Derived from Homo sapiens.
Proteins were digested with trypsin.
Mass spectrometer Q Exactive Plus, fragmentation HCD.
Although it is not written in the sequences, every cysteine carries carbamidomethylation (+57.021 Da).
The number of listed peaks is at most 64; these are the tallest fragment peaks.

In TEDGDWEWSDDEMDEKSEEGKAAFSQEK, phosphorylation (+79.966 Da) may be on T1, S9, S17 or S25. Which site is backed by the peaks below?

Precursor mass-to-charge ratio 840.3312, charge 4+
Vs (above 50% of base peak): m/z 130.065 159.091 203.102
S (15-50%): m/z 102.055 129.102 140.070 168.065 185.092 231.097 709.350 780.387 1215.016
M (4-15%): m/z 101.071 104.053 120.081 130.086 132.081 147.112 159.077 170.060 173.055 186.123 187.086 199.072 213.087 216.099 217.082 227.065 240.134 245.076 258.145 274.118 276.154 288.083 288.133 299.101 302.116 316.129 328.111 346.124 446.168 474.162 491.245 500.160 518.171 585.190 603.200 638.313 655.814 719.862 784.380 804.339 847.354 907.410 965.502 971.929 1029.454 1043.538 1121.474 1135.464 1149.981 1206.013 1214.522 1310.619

The modified site is S9, giving TEDGDWEWS[+79.9663]DDEMDEKSEEGKAAFSQEK. ion(s): b2 at 231.097, b3 at 346.124 and b5 at 518.171 | fits: S9 | does not fit: T1. Ion evidence (y13^2 at 719.862, y14^2 at 784.380 and y12 at 1310.619) fits S9, not S17. For y4 at 491.245, y6 at 709.350 and y7 at 780.387, S9 gives a match and placement on S25 gives none.

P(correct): 0.99
Peak identities:
159.091 imm. W
203.102 a2
231.097 b2
129.102 y1-H2O
780.387 y7
1215.016 y21-H3PO4^2+i
102.055 imm. E
709.350 y6
491.245 y4
638.313 y5
316.129 internal-WE
288.083 internal-DGD
346.124 b3
258.145 y2-H2O
147.112 y1
245.076 internal-ED
216.099 internal-SQ
1214.522 y21-H3PO4^2
101.071 imm. Q
130.086 y1-NH3
784.380 y14^2
965.502 y9
276.154 y2
1310.619 y12
1121.474 y20-H3PO4^2
719.862 y13^2
213.087 b2-H2O
186.123 internal-GK
288.133 internal-WE-CO
907.410 y16^2
120.081 imm. F
173.055 internal-DG
500.160 b5-H2O
474.162 internal-DGDW
1029.454 y18^2
518.171 b5
971.929 y17^2
227.065 internal-ED-H2O
655.814 y12^2
217.082 internal-SE
328.111 b3-H2O
199.072 internal-SE-H2O
104.053 imm. M